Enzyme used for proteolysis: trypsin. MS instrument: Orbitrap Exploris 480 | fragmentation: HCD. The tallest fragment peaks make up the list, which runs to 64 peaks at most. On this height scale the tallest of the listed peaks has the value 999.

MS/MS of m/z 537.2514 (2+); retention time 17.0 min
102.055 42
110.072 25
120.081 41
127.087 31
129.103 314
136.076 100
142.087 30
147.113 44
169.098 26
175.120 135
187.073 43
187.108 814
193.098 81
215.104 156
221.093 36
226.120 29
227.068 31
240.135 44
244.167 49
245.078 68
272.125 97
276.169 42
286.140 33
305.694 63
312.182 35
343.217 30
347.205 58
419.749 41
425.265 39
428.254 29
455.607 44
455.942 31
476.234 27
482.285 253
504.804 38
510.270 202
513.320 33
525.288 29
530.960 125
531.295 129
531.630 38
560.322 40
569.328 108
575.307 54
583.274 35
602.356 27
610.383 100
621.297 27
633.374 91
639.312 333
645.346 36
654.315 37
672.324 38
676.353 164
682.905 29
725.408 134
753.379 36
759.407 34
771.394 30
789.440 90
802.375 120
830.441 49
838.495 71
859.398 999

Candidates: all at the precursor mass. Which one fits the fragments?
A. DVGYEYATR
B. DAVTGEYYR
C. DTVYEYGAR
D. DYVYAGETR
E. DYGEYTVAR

Pick A, DVGYEYATR. b and y ions matched: 9 for A, 3 for B, 1 for C, 2 for D and 1 for E.

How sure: 99%
Fragment ions: 102.055 imm E | 136.076 imm Y | 175.120 y1 | 187.108 a2 | 193.098 internal-GY-28 | 215.104 b2 | 221.093 internal-GY | 272.125 b3 | 276.169 y2 | 347.205 y3 | 510.270 y4 | 621.297 y5-18 | 639.312 y5 | 802.375 y6 | 859.398 y7
Further peaks fit a co-eluting peptide: EDVKEAVLDKGLHR (3+, m/z 536.97): 245.078 b2 | 312.182 y2 | 425.265 y3 | 482.285 y4 | 610.383 y5 | 672.324 b6 | 725.408 y6 | 771.394 b7 | 838.495 y7